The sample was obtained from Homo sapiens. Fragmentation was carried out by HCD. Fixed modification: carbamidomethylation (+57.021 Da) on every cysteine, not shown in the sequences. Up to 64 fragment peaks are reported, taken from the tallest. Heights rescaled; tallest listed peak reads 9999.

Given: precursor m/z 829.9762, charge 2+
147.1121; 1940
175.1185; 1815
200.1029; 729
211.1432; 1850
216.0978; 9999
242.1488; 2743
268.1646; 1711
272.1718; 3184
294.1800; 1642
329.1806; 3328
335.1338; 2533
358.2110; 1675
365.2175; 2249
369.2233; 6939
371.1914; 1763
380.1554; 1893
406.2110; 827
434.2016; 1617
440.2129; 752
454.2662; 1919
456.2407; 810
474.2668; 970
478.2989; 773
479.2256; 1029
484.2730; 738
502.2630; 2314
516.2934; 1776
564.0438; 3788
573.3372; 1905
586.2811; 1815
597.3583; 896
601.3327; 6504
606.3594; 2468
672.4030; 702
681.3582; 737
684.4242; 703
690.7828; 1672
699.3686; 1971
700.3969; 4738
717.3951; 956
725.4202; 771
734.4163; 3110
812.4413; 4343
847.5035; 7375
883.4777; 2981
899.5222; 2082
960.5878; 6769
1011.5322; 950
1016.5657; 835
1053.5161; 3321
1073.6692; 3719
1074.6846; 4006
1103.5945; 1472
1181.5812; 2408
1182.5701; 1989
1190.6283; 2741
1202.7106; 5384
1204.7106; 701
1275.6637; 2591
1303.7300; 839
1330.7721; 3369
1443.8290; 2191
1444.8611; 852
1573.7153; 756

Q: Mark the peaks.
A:
147.1121 y(1) +K
294.1800 y(2) +F
365.2175 y(3) +A
478.2989 y(4) +I
606.3594 y(5) +Q
734.4163 y(6) +Q
847.5035 y(7) +L
960.5878 y(8) +I
1073.6692 y(9) +L
1202.7106 y(10) +E
1330.7721 y(11) +Q
216.0978 b(2) +SQ
329.1806 b(3) +L
586.2811 b(5) +QE
699.3686 b(6) +L
812.4413 b(7) +I
717.3951 y(6)-NH3
440.2129 b(4)-NH3
681.3582 b(6)-H2O
242.1488 internal QL
371.1914 internal LQE
484.2730 internal LQEL

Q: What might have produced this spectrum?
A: SQLQELILQQIAFK
Posterior probability: 0.99
Could also be: none found

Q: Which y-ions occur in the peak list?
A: y1, y2, y3, y4, y5, y6, y7, y8, y9, y10 and y11.

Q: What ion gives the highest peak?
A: What appears at m/z 216.0978 is b(2), namely the first 2 residues (SQ), charge 1+.